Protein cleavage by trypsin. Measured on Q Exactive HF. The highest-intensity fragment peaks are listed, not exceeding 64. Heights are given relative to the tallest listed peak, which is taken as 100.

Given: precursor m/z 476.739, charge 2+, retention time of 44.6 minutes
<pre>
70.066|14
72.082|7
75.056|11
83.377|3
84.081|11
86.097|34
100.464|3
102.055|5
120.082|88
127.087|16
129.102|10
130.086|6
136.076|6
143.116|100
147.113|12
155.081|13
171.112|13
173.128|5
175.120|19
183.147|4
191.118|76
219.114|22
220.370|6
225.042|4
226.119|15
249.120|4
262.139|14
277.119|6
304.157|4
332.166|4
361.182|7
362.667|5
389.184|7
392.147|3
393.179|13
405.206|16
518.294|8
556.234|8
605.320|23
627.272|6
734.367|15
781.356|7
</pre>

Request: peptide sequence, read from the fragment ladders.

The precursor sits at m/z 476.739 with charge 2+, so the neutral mass is 951.463 Da.

In the y series, reading runs from the C-terminus and begins at water plus a proton (19.018):
y1 175.120: +156.102 = R
y2 304.157: +129.037 = E
y3 405.206: +101.049 = T
y4 518.294: +113.088 = L/I
y5 605.320: +87.026 = S
y6 734.367: +129.047 = E
End of the y ladder to MH+: 218.10 = perhaps A + F (order unknown)

These steps get as far as <gap 218.10>ESLTER, leaving the gaps open. Mass does not tell L from I, so L stands for either.

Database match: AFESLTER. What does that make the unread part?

218.10: AF, 218.106 by calculation
Whole peptide: calculated 951.466 Da, measured 951.463.

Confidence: firm, 99%
Assigned peaks: 86.097 is Imm-L/I, 102.055 is Imm-E, 120.082 is Imm-F, 175.120 is y1, 191.118 is a2, 219.114 is b2, 277.119 is internal FE, 304.157 is y2, 405.206 is y3, 518.294 is y4, 605.320 is y5, 734.367 is y6